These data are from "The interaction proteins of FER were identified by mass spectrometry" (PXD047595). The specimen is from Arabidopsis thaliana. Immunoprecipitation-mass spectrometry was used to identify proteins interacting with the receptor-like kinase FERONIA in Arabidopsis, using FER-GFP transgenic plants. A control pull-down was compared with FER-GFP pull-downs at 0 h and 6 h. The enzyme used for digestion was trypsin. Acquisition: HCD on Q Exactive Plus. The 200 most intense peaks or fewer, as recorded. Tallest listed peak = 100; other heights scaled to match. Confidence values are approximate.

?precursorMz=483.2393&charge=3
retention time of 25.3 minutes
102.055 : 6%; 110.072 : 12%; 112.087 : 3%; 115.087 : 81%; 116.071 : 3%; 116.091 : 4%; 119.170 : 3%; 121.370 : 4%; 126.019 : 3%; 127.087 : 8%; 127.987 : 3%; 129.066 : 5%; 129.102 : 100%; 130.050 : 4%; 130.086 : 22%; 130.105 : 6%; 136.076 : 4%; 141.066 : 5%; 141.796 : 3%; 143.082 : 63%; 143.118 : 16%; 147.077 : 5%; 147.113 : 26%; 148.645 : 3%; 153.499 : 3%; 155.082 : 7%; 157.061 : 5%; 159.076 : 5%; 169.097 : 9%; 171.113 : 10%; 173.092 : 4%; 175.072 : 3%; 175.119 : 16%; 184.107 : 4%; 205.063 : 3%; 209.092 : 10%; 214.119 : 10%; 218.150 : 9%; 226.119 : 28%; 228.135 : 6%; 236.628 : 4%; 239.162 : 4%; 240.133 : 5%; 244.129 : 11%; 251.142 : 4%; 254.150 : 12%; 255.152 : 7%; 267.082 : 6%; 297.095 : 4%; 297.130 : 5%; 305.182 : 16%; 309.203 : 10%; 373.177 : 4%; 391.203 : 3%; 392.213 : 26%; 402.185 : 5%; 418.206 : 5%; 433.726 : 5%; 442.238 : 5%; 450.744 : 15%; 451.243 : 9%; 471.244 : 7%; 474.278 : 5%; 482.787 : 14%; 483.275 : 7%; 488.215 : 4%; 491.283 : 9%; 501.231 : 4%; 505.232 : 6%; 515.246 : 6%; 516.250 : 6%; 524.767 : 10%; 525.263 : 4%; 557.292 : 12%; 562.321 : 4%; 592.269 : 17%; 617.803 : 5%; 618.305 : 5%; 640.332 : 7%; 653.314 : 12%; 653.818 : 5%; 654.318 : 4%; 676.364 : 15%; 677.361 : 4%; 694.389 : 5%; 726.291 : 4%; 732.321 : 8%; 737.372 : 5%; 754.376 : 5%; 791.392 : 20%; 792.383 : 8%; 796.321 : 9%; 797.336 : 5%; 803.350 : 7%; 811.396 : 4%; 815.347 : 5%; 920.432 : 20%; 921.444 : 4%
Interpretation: AAAADKEDGGAVSSAK [99%]
Modified residues: none
Calculated monoisotopic mass: 1446.6951 Da
Precursor error: +0.7 ppm
Share of listed intensity explained: 51%
Cleavages seen: 12 of 15
Precursor neutral mass: 1446.696 Da
Specificity: one end was not made by the enzyme
Residues the ladder does not order: A4-D5
Fragment matches: imm. E at 102.055, a2+ at 115.087, a2+ isotope at 116.091, y1-H2O+ at 129.102, y1-NH3+ at 130.086, y1-H2O+ isotope at 130.105, b2+ at 143.082, y1+ at 147.113, b3+ at 214.119, y2+ at 218.150, internal GAV at 228.135, y3+ at 305.182, y4+ at 392.213, y5+ at 491.283, y11-NH3++ at 516.250, y11++ at 524.767, y6+ at 562.321, y13++ at 617.803, y13++ isotope at 618.305, y14++ at 653.314, y14++ isotope at 653.818, y14++ 2nd isotope at 654.318, y8+ at 676.364, y8+ isotope at 677.361, y9+ at 791.392, y10+ at 920.432, y10+ isotope at 921.444